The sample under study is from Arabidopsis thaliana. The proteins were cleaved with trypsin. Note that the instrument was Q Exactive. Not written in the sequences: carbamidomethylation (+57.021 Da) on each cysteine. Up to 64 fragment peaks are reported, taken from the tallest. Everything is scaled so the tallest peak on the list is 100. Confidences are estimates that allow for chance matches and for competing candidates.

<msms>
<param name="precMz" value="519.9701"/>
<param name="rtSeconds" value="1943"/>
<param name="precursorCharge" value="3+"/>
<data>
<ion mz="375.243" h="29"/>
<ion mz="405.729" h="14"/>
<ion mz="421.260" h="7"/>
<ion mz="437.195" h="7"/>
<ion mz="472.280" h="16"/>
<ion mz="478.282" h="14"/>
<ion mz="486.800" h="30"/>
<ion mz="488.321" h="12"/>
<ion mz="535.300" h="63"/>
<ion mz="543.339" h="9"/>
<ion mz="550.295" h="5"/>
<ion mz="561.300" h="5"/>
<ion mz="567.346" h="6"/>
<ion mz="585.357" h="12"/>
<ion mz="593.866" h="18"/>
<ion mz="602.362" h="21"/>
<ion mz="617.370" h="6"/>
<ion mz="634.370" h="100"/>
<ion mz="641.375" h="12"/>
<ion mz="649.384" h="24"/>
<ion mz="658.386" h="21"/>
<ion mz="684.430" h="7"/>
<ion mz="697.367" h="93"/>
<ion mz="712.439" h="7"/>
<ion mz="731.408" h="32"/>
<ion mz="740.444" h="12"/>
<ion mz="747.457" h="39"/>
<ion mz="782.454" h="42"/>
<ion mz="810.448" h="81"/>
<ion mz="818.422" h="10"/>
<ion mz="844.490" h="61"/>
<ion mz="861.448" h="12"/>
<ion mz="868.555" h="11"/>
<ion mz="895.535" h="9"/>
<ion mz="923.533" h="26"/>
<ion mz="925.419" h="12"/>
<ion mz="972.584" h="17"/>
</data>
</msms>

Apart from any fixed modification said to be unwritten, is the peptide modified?
The answer is no.

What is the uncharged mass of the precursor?
Neutral mass: 1556.888 Da; formula: (m/z − 1.00728) × 3.

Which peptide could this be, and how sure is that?
ELETLKLENLSLR
Posterior probability: 0.99
Alternatives: nothing close

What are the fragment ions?
mz,ion
697.37,b6-NH3
844.49,y7
731.41,y6
486.80,y8²⁺
649.38,y11-H2O²⁺
658.39,y11²⁺
602.36,y5
593.87,y10²⁺
972.58,y8
472.28,int. ETLK
478.28,y8-NH3²⁺
405.73,b7-NH3²⁺
488.32,y4
585.36,y10-NH3²⁺
543.34,y9²⁺

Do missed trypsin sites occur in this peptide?
Cleavage did not occur after K6; the total is 1.

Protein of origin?
Probable starch synthase 4, chloroplastic/amyloplastic (SS4, Q0WVX5), residues 281 to 293; the same sequence is also encoded elsewhere (other genes: 2).

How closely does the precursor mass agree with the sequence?
Expected m/z 519.9664; deviation +7.1 ppm.